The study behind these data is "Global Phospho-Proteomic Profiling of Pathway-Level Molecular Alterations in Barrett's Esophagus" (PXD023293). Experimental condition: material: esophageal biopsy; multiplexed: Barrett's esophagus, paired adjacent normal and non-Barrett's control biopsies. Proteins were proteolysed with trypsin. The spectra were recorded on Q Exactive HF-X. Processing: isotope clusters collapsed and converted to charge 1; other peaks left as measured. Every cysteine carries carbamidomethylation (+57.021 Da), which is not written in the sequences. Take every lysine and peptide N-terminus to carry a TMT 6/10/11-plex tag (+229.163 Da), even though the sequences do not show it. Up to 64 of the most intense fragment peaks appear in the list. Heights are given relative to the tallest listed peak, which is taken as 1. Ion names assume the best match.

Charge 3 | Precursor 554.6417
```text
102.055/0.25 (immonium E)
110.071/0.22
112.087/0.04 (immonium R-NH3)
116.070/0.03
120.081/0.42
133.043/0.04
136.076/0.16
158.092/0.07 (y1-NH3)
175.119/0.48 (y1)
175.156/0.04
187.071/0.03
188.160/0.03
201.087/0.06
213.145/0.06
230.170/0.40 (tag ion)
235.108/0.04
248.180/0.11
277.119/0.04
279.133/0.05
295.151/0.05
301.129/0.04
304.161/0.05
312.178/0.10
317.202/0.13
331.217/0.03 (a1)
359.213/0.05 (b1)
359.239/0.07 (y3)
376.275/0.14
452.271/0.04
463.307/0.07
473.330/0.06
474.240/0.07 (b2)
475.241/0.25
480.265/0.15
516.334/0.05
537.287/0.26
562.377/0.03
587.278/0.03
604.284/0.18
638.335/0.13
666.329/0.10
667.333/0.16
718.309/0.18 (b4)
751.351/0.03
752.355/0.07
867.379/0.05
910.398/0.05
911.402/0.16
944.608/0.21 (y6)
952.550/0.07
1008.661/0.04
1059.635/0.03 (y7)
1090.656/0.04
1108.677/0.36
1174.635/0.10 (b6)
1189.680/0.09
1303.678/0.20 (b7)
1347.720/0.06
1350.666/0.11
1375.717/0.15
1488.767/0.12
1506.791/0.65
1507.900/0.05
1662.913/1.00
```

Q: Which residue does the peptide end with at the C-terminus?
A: R, arginine.

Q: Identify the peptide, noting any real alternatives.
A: EDEDVKEAIR, confident, 99%

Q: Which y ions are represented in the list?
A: y1, y3, y6 and y7.

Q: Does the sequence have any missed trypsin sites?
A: 1 missed, following K6.

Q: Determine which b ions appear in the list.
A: b1, b2, b4, b6 and b7.